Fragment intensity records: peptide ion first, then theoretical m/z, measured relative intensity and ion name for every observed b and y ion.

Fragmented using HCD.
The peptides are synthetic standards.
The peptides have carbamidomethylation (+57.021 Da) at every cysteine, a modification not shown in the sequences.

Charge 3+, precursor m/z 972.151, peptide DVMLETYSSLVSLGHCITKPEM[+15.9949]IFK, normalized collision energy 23
215.103 44 b2
346.143 96 b3
459.227 38 b4
588.270 36 b5
689.317 13 b6
710.360 17 y11²⁺
738.871 15 y12²⁺
780.396 16 y6
838.929 17 y14²⁺
888.463 24 y15²⁺
945.005 16 y16²⁺
988.521 17 y17²⁺
1032.037 46 y18²⁺
1113.568 43 y19²⁺
1164.092 53 y20²⁺
1228.614 100 y21²⁺
1285.156 36 y22²⁺
1350.676 15 y23²⁺

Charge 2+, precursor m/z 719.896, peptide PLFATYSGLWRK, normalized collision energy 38
147.113 3 y1
211.144 100 b2
303.214 5 y2
358.213 30 b3
373.719 1 y6²⁺
429.250 10 b4
455.251 4 y7²⁺
489.293 6 y3
505.775 2 y8²⁺
530.297 2 b5
541.293 3 y9²⁺
602.377 3 y4
614.827 3 y10²⁺
659.399 14 y5
693.361 1 b6
746.431 32 y6
780.393 1 b7
909.494 32 y7
1010.542 45 y8
1081.579 49 y9
1228.647 59 y10
1341.731 14 y11

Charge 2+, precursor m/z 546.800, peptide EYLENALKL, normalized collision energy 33
132.102 19 y1
260.197 100 y2
293.113 39 b2
373.281 26 y3
400.747 4 y7²⁺
406.197 6 b3
444.318 18 y4
558.361 54 y5
687.404 85 y6
720.320 4 b6
800.488 77 y7
963.551 7 y8

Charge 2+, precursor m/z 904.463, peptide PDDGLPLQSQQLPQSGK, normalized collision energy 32
147.113 4 y1
204.134 6 y2
213.087 11 b2
291.166 20 y3
328.114 32 b3
385.135 49 b4
419.225 4 y4
498.219 29 b5
516.278 100 y5
595.272 4 b6
629.362 19 y6
655.857 15 y12²⁺
708.356 4 b7
757.420 6 y7
836.415 5 b8
885.479 5 y8
923.447 2 b9
972.511 20 y9
1100.569 9 y10
1179.564 4 b11
1213.654 5 y11
1292.648 6 b12
1310.706 79 y12
1423.790 1 y13
1480.812 1 y14